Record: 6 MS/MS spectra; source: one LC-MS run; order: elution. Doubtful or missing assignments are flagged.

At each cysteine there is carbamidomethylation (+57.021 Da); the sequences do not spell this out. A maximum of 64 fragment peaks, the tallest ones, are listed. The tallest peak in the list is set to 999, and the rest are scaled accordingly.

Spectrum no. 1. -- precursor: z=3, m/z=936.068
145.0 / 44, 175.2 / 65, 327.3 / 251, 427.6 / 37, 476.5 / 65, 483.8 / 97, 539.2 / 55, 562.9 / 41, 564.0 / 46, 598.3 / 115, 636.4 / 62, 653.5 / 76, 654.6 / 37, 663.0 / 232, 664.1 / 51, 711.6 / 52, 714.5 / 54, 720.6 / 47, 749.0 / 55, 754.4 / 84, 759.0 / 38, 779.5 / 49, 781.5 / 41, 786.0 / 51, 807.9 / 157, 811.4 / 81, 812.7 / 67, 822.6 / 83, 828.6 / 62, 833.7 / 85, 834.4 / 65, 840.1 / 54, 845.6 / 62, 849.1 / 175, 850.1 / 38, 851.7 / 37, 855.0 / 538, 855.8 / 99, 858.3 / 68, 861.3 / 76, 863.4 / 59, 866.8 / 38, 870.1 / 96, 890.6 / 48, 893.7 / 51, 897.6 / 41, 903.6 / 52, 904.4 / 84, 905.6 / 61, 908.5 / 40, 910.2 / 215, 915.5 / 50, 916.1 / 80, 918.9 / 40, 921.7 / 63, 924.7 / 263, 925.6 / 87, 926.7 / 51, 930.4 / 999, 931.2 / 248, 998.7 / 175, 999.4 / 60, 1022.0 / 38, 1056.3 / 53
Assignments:
y(1)+: 175.2
y(5)++: 327.3
y(8)++: 483.8
y(10)++: 598.3
y(5)-NH3+: 636.4
y(5)+: 653.5
y(5)+ isotope: 654.6
y(11)++: 663.0
y(12)++: 720.6
y(13)++: 749.0
y(6)+: 781.5
b(7)+: 811.4
y(22)+++: 855.0
y(15)++: 870.1
precursor-H2O+++: 930.4
y(17)++: 998.7
y(18)++: 1056.3
Peptide candidates:
1. EDGNEEDKENQGDETQGQQPPQRR plus a sodium ion in place of a proton (+21.982 Da), site not determined, 90%
Taxon: Homo sapiens

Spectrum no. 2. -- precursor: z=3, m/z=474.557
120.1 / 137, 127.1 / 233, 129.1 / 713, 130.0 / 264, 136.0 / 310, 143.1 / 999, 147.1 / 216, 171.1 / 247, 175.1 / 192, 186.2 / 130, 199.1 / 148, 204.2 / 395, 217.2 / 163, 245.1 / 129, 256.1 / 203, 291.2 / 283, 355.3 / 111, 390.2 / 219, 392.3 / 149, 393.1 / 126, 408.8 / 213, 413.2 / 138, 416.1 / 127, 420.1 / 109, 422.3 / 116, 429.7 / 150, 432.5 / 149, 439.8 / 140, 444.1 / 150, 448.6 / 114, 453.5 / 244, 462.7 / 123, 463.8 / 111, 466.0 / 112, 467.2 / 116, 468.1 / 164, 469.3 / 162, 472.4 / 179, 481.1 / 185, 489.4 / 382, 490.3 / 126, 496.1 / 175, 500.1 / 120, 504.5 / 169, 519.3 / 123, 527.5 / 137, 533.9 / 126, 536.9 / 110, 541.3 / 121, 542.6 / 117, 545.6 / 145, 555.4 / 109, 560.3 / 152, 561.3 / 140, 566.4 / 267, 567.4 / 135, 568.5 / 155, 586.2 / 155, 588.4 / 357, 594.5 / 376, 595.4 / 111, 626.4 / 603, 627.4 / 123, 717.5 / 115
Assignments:
y(1)-H2O+: 129.1
a(2)+: 143.1
y(1)+: 147.1
b(2)+: 171.1
y(2)+: 204.2
y(9)++: 504.5
y(11)++: 626.4
Peptide candidates:
1. AVDEM[+15.9949]NGKELN[+0.9840]GK, 65%
2. AVDEM[+15.9949]N[+0.9840]GKELNGK, 30%

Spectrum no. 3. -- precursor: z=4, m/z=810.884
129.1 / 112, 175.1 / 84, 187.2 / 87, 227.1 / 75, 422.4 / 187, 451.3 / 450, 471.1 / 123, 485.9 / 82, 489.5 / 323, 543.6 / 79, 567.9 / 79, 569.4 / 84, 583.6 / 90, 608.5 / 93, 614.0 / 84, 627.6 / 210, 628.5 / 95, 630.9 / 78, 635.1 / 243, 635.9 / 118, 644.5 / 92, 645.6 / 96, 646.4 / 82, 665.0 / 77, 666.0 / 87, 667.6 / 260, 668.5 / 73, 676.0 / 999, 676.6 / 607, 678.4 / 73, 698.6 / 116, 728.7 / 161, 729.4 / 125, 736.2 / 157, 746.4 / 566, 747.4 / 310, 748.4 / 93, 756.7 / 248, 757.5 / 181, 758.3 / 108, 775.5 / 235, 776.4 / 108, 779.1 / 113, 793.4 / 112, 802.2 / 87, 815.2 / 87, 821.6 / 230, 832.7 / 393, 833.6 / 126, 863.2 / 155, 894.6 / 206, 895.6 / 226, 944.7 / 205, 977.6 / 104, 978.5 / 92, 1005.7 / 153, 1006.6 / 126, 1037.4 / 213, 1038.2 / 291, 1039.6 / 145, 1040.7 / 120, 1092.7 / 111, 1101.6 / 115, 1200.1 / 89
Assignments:
a(1)+: 129.1
y(1)+: 175.1
b(7)++: 422.4
b(8)++: 471.1
y(9)++: 485.9
b(6)+: 746.4
b(6)+ isotope: 747.4
y(16)++: 821.6
y(24)+++: 832.7
y(18)++: 944.7
b(18)-H2O++: 977.6
y(20)++: 1037.4
b(9)+: 1039.6
b(9)+ isotope: 1040.7
y(21)++: 1101.6
Peptide candidates:
1. RPQYSNPPVQGEVM[+15.9949]EGADNQGAGEQ[+0.9840]GRPVR, 40%
2. RPQYSNPPVQGEVM[+15.9949]EGADN[+0.9840]QGAGEQGRPVR, 30%
3. RPQYSNPPVQGEVM[+15.9949]EGADNQ[+0.9840]GAGEQGRPVR, 10%
Taxon: Homo sapiens

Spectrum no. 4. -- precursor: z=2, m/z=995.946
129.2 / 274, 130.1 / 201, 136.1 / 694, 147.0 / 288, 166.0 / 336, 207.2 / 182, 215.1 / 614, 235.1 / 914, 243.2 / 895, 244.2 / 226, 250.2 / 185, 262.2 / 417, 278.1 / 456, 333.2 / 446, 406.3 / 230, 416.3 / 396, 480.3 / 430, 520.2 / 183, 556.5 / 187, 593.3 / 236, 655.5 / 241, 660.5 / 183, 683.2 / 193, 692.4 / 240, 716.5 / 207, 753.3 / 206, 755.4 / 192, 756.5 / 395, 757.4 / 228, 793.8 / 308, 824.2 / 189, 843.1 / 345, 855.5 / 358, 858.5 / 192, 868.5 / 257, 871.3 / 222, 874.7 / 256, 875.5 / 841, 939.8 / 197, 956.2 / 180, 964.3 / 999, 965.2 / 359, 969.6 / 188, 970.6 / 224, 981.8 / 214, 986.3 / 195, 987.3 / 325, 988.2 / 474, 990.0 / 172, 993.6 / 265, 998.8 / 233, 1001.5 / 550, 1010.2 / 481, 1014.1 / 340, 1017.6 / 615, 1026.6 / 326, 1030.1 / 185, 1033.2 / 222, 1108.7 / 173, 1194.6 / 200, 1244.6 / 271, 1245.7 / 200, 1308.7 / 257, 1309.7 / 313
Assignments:
y(1)-H2O+: 129.2
imm. Y: 136.1
y(1)+: 147.0
a(2)+: 215.1
b(2)+: 243.2
y(2)+: 262.2
y(3)+: 333.2
b(3)+: 406.3
y(4)+: 480.3
b(4)+: 520.2
y(5)+: 593.3
b(5)+: 683.2
y(6)+: 756.5
y(6)+ isotope: 757.4
y(13)++: 793.8
y(7)+: 855.5
y(8)+: 970.6
precursor-H2O++: 987.3
y(10)+: 1194.6
y(11)+: 1308.7
Peptide candidates:
1. LEYNYNSHN[+0.9840]VYIM[+15.9949]ADK, 80%
2. LEYNYN[+0.9840]SHNVYIM[+15.9949]ADK, 15%
Taxon: Aequorea victoria

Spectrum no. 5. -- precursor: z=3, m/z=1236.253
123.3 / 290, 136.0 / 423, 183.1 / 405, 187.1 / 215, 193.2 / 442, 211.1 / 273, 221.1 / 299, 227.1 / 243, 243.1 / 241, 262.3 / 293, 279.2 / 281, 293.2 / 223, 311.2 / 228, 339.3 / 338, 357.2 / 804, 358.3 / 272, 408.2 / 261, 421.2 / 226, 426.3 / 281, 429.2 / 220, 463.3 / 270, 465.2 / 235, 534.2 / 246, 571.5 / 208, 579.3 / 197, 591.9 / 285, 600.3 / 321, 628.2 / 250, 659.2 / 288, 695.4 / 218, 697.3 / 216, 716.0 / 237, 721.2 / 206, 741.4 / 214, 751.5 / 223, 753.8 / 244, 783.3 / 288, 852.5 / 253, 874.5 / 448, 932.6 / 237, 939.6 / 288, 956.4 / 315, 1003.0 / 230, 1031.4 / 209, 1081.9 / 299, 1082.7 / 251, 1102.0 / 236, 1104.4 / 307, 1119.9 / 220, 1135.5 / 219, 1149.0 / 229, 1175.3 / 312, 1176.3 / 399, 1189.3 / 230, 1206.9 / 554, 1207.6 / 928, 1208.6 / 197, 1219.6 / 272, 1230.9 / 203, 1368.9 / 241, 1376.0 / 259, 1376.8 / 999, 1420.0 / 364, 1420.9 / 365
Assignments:
imm. Y: 136.0
b(2)+: 221.1
y(3)-H2O+: 339.3
y(3)+: 357.2
y(3)+ isotope: 358.3
b(4)+: 465.2
y(5)+: 600.3
b(5)+: 628.2
b(16)-H2O++: 932.6
b(8)+: 956.4
y(18)++: 1102.0
y(9)+: 1104.4
y(28)+++: 1119.9
y(20)++: 1206.9
y(23)++: 1376.0
y(24)++: 1420.0
Peptide candidates:
1. GYEDYLQSPLQPLM[+15.9949]DN[+0.9840]LESQTYEVFEKDPIK, 65%
2. GYEDYLQSPLQPLM[+15.9949]DNLESQ[+0.9840]TYEVFEKDPIK, 15%

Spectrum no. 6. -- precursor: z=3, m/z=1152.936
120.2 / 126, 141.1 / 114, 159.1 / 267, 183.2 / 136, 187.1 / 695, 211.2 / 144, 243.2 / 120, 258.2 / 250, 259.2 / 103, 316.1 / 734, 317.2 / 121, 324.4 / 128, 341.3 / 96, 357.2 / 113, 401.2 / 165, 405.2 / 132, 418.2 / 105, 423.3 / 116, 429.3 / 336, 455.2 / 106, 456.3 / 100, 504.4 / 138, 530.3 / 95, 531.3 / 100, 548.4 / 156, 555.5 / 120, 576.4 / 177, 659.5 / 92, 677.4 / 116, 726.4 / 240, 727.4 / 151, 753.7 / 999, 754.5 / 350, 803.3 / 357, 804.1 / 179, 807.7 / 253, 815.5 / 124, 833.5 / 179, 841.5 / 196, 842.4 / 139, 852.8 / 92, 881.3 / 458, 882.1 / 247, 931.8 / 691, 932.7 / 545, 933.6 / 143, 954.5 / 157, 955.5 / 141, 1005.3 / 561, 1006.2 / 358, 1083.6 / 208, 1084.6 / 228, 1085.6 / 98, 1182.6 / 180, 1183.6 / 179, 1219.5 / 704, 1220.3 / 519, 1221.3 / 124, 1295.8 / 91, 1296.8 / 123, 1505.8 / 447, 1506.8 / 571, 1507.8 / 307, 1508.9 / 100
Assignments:
imm. F: 120.2
imm. W: 159.1
y(3)+: 401.2
a(4)+: 530.3
y(11)++: 659.5
b(11)++ or a(5)+: 677.4
y(6)+: 815.5
b(17)++: 1005.3
b(8)+: 1084.6
b(10)+: 1296.8
Peptide candidates:
1. KWDQFYSEVLGRPTTLSETMAKADIWLIR selected as M+2, 75%

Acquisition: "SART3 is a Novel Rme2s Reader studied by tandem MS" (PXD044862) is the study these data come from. Sample species: Homo sapiens. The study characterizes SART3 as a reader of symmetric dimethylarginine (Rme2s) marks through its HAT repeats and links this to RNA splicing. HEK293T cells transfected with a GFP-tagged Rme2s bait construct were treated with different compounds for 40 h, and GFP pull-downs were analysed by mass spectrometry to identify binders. Sample details: strain: HEK293T; material: cells; extract: GFP-Trap immunoprecipitation. For digestion, trypsin was used. Measured on Orbitrap Fusion (HCD). Fragment masses are of low resolution, good to about 0.5 m/z.